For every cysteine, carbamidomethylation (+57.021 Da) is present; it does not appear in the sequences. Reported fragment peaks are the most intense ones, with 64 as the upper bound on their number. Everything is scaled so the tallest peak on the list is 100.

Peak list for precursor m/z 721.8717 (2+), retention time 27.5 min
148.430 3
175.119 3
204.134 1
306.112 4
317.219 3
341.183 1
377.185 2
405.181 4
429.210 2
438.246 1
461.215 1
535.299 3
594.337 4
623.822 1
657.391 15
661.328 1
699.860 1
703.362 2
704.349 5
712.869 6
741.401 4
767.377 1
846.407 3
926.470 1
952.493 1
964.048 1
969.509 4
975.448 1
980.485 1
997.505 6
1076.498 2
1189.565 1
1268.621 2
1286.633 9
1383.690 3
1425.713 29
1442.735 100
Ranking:
1) RPLTEGQSGAP(ox)ASR, fair
Neutral mass: 1441.729 Da
Assignments:
148.430 3 n/a
175.119 3 y1+
204.134 1 n/a
306.112 4 n/a
317.219 3 n/a
341.183 1 n/a
377.185 2 n/a
405.181 4 n/a
429.210 2 y4-NH3+
438.246 1 n/a
461.215 1 n/a
535.299 3 n/a
594.337 4 n/a
623.822 1 n/a
657.391 15 n/a
661.328 1 y7+
699.860 1 n/a
703.362 2 n/a
704.349 5 n/a
712.869 6 prec-H2O++
741.401 4 n/a
767.377 1 n/a
846.407 3 y9+
926.470 1 b9+
952.493 1 n/a
964.048 1 n/a
969.509 4 a10+
975.448 1 y10+
980.485 1 b10-NH3+
997.505 6 b10+
1076.498 2 y11+
1189.565 1 n/a
1268.621 2 b13+
1286.633 9 y13+
1383.690 3 n/a
1425.713 29 n/a
1442.735 100 prec+

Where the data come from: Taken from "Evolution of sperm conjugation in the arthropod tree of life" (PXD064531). The proteins underwent trypsin digestion. Recorded on Orbitrap Fusion Lumos.